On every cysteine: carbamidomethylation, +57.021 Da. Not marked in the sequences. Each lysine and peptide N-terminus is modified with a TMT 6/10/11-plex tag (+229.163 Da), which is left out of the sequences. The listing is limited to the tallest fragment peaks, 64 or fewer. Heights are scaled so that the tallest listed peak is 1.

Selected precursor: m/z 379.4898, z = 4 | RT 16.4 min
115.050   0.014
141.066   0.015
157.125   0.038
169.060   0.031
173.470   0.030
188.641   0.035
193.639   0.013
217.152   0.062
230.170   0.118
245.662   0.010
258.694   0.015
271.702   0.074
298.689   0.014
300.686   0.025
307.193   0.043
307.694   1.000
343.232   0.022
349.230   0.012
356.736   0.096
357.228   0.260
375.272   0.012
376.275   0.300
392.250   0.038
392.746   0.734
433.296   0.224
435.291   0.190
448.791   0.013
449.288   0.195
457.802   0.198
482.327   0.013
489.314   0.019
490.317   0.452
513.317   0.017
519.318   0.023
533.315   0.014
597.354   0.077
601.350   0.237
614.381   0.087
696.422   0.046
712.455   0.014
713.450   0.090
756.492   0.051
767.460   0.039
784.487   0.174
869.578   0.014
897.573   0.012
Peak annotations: 115.050 (internal GG), 188.641 (y1++), 193.639 (b1++), 217.152 (y2++), 230.170 (cleaved tag), 245.662 (y3++), 298.689 (b3-H2O++), 307.694 (b3++), 357.228 (b4++), 376.275 (y1), 392.746 (b5++), 433.296 (y2), 449.288 (b6++), 482.327 (b2-NH3), 490.317 (y3), 513.317 (b7++), 533.315 (b8-NH3++), 597.354 (b3-NH3), 601.350 (y4-NH3), 614.381 (b3), 696.422 (b4-NH3), 713.450 (b4), 756.492 (a5), 767.460 (b5-NH3), 784.487 (b5), 869.578 (a6), 897.573 (b6)
Top hit: RLDVALQGGK
Confidence: confident
Mass error: -3.0 ppm | Share of listed intensity explained: 83% | Cleavages seen: 8 of 9 | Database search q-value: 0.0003 | Protein match: Glutathione S-transferase-like protein (CTHT_0020140, G0S391) | Position in protein: 146-155 | Species: Chaetomium thermophilum | Neutral mass: 1513.930 Da | Residues whose order the peaks leave open: L2-D3

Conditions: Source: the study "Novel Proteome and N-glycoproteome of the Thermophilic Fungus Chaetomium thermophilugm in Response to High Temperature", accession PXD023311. Sample source (organism): Thermochaetoides thermophila. Sample details: strain: CGMCC 3.17990; material: mycelium; medium: CCM medium; time: 3 days growth; temperature: 30, 50 and 55 °C mixed in one TMT set; fraction: 4. Proteins were proteolysed with trypsin. Measured on Q Exactive Plus (HCD).